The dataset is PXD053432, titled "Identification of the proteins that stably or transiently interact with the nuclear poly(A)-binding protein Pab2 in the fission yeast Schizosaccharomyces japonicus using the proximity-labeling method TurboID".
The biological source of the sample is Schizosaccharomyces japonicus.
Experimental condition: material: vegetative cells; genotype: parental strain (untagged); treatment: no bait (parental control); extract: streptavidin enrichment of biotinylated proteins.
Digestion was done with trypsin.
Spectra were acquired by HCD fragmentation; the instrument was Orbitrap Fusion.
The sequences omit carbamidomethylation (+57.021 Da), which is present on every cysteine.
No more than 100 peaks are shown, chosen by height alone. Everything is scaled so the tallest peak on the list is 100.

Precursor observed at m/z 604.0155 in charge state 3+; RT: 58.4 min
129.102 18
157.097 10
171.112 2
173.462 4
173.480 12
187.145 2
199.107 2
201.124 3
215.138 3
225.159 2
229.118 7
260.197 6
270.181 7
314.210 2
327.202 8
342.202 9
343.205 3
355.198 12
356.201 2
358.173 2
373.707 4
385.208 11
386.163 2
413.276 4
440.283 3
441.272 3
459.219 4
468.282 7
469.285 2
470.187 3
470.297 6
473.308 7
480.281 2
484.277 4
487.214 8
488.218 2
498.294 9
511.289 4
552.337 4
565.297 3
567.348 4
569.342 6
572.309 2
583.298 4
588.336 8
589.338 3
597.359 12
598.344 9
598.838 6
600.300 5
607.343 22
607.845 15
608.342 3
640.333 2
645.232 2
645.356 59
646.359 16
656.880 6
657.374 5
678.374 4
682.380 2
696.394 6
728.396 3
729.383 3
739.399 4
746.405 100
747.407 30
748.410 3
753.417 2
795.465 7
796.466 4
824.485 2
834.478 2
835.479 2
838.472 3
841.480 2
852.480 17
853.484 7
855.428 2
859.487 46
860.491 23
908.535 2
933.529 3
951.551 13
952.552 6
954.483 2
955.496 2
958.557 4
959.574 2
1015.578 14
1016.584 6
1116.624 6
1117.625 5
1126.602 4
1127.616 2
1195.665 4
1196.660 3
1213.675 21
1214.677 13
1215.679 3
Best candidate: GVLDIVPTGVITGDNVLK
Conf.: 99%
Mods: none; Chemical formula: C81H140N20O26; Monoisotopic mass: 1809.0248 Da; Error: -0.1 ppm; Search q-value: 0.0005; Residues whose order the peaks leave open: G1-V2, N15-V16, L17-K18
Matched peaks:
ion	m/z
y2	260.197
y4	473.308
y5	588.336
y6	645.356
y7	746.405
y7^2+	373.707
y8	859.487
y9	958.557
y10	1015.578
y11	1116.624
y12	1213.675
y12^2+	607.343
y13^2+	656.880
b2	157.097
b3	270.181
b4	385.208
b5	498.294
b6	597.359
b8	795.465
b9	852.480
b10	951.551
y7-18	728.396
y7-17	729.383
y8-18	841.480
y12-18	1195.665
b5-18	480.281
b9-18	834.478
a2	129.102
a5	470.297
a9	824.485
precursor-17^3+	598.344
PT-28 internal	171.112
IT-28 internal	187.145
PT internal	199.107
LD-28 internal	201.124
IT internal	215.138
LD internal	229.118
VIT internal	314.210
NVL internal	327.202
LDI internal	342.202
VPTG internal	355.198
VLDI internal	441.272
PTGVI internal	468.282
LDI internal M+1	343.205
VPTG internal M+1	356.201
PTGVI internal M+1	469.285
y5 M+1	589.338
y12^2+ M+1	607.845
y12^2+ M+2	608.342
y6 M+1	646.359
y7 M+1	747.407
y7 M+2	748.410
b8 M+1	796.466
b9-18 M+1	835.479
b9 M+1	853.484
y8 M+1	860.491
b10 M+1	952.552
y10 M+1	1016.584
y11 M+1	1117.625
y12-18 M+1	1196.660
y12 M+1	1214.677
y12 M+2	1215.679